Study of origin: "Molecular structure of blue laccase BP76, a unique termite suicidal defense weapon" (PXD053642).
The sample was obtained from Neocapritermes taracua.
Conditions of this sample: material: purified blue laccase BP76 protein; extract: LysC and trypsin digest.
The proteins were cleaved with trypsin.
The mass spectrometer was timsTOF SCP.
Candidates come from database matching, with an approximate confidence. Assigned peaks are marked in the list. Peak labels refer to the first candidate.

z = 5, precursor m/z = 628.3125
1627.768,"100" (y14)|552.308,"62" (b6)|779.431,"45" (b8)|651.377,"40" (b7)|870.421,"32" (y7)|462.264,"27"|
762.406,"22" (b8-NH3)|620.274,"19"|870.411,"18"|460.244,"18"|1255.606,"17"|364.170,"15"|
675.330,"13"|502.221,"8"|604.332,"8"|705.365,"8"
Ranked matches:
  VPLGANVQIVM[Oxidation]GDVTPASDLHHPFHLHGY (uncertain)